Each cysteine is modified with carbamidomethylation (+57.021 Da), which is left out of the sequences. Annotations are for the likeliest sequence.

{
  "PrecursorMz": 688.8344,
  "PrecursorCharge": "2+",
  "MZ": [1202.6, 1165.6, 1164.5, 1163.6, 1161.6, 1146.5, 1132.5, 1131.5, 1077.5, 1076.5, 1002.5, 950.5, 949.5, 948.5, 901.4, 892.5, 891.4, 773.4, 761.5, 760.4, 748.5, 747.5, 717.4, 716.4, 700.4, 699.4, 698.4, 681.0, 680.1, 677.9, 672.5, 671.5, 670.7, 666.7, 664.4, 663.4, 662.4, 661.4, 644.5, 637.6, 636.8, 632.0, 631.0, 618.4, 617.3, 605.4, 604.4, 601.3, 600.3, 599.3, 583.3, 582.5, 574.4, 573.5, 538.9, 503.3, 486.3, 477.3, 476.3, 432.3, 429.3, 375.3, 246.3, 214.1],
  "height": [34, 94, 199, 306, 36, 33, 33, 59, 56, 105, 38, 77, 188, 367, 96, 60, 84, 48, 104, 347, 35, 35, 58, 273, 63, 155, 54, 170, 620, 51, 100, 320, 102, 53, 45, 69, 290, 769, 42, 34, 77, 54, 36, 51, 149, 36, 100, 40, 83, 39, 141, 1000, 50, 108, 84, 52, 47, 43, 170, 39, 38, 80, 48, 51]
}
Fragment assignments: 246.3: y2, 375.3: y3, 476.3: y4, 604.4: y5, 661.4: y6, 760.4: y7, 891.4: y8, 948.5: y9, 1076.5: y10, 538.9: y10(2+), 1163.6: y11, 582.5: y11(2+), 214.1: b2, 429.3: b4, 486.3: b5, 617.3: b6, 716.4: b7, 773.4: b8, 901.4: b9, 1002.5: b10, 1131.5: b11, 1202.6: b12, 1146.5: y11-NH3, 573.5: y11-H2O(2+), 599.3: b6-H2O, 600.3: b6-NH3, 698.4: b7-H2O, 699.4: b7-NH3, 680.1: precursor-H2O(2+), 477.3: y4 M+1, 601.3: b6-NH3 M+1, 605.4: y5 M+1, 618.4: b6 M+1, 662.4: y6 M+1, 700.4: b7-NH3 M+1, 717.4: b7 M+1, 761.5: y7 M+1, 892.5: y8 M+1, 949.5: y9 M+1, 1077.5: y10 M+1, 1132.5: b11 M+1, 1164.5: y11 M+1
Peptide: NVSQGMVGQTEAR [99%]
PTMs: none | Explained intensity: 79% | Cleavages seen: 11 of 12 | Stretches of unproven order: N1-V2

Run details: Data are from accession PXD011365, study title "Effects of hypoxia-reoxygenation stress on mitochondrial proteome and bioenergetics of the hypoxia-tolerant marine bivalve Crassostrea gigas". Species of origin: Magallana gigas. Sample conditions: material: gill mitochondria; extract: phosphoprotein-enriched mitochondrial proteins. Protein digestion was performed with trypsin. Fragment m/z values are accurate only to about 0.5.